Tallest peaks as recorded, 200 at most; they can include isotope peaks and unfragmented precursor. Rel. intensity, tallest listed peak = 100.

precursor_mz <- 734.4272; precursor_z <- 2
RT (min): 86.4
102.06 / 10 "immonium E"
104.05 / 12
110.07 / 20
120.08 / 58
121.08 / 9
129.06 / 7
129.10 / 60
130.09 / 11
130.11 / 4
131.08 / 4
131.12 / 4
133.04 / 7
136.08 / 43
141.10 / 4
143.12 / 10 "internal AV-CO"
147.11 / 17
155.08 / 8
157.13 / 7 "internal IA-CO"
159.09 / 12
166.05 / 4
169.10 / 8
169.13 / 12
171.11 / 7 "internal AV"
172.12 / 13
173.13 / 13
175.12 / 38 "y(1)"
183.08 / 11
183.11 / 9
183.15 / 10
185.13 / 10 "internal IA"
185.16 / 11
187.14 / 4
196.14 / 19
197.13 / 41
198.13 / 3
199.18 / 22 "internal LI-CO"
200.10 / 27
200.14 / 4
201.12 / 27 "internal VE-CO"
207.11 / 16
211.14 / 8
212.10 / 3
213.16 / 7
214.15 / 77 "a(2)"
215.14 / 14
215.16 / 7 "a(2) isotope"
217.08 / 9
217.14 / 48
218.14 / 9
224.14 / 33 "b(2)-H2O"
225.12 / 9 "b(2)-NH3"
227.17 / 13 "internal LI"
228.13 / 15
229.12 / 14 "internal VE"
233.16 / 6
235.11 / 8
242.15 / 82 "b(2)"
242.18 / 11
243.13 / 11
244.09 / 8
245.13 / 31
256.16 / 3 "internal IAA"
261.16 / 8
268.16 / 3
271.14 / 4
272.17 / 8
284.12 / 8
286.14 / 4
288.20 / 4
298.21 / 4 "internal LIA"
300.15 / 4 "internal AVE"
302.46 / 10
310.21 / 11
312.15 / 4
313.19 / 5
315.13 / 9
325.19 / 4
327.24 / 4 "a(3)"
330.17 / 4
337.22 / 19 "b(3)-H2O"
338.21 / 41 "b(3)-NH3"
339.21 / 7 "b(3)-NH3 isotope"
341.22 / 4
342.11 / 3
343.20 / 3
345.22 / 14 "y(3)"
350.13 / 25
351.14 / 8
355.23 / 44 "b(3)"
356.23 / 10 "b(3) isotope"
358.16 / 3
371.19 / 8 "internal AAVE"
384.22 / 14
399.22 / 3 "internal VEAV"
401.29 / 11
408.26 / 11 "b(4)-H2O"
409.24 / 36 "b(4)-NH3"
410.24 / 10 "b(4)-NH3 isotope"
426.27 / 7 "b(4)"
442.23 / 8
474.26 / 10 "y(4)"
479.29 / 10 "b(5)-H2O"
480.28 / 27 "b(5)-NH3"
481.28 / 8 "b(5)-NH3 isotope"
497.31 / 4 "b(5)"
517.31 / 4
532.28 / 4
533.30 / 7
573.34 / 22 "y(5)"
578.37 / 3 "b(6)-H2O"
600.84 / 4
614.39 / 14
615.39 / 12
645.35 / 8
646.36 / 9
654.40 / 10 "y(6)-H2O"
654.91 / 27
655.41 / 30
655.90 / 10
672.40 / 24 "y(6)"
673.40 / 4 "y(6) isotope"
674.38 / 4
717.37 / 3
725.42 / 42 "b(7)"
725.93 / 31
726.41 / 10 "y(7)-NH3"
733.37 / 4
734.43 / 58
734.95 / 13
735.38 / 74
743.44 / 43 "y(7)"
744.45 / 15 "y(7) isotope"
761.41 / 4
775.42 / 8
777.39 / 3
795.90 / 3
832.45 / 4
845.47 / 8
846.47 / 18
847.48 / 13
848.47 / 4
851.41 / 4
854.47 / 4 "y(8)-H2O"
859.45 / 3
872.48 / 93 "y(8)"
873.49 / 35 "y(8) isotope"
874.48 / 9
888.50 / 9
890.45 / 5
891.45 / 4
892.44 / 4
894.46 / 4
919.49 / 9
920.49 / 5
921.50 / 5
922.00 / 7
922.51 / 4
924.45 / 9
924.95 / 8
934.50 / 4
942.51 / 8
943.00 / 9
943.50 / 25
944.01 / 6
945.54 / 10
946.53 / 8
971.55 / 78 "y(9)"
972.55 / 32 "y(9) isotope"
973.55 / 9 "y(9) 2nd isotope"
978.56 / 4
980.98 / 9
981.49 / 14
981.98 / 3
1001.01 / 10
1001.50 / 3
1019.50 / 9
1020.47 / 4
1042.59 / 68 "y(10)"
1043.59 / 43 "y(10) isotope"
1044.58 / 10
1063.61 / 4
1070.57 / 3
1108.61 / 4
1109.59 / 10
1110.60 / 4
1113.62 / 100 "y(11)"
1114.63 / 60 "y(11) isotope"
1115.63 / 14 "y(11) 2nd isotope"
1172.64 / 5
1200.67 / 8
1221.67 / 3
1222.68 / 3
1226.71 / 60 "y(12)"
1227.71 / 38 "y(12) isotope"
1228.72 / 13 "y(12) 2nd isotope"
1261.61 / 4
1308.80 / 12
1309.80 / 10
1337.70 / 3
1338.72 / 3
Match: QLIAAVEAVVEAVR
Probability correct: 0.99
Modified residues: none | Molecular formula: C65H114N18O20 | Monoisotopic mass: 1466.8457 Da | Precursor error: -4.0 ppm | Share of listed intensity explained: 49% | Cleavages seen: 11 of 13 | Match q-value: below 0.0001 | Observed mass: 1466.840 Da | Residues the ladder does not order: Q1-L2, A12-V13
Probable co-eluting peptide: AQDPAIEHDLYVSLEDILR [z=3] - b(2) at 200.10 | y(2) at 288.20 | b(3) at 315.13 | y(3) at 401.29 | y(5) at 645.35 | y(7) at 845.47

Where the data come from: The sample material stems from Nasonia vitripennis. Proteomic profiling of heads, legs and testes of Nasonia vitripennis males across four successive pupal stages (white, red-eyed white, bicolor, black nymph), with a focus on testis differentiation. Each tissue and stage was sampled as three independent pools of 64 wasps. Cleaved with trypsin. Instrument = Q Exactive HF.